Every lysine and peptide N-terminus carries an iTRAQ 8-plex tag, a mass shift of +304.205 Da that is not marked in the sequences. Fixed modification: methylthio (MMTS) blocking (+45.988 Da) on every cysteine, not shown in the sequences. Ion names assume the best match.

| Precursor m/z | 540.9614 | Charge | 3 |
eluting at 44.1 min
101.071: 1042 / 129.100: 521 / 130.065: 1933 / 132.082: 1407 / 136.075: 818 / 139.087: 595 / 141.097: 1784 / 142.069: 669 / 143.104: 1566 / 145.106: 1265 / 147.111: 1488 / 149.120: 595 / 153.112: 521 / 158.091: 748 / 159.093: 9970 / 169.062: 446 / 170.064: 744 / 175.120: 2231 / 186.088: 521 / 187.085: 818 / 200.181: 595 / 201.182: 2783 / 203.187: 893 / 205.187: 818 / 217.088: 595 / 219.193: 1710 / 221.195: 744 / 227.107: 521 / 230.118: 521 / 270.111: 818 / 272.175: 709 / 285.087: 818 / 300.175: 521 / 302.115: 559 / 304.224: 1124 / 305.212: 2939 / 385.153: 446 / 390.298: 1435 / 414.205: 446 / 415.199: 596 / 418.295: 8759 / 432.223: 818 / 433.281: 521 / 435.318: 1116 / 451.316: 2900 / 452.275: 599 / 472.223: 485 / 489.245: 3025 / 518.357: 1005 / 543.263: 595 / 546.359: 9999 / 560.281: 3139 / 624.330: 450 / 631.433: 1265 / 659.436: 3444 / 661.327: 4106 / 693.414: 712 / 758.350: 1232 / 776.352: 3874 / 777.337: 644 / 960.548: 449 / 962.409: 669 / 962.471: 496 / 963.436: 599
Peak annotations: 546.359 b2, 159.093 Imm-W, 418.295 b1, 661.327 y6, 776.352 y7, 659.436 b3, 560.281 y5, 489.245 y4, 305.212 tag ion, 175.120 y1, 390.298 a1, 758.350 y7-H2O, 101.071 Imm-Q, 518.357 a2, 432.223 y3, 158.091 y1-NH3, 415.199 y3-NH3, 302.115 internal WD, 186.088 internal GQ, 472.223 y4-NH3, 960.548 b5, 414.205 y3-H2O
Interpretation: LQIWDTAGQER
Chance of being right: 0.50
Other candidates: LQLWDTAGQER (prob. 0.50)
Observed mass: 1619.862 Da

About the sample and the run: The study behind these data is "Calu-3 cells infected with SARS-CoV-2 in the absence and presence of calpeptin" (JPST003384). Sample from Homo sapiens. The protease here was trypsin. Measurements were performed with TripleTOF 5600 as the instrument.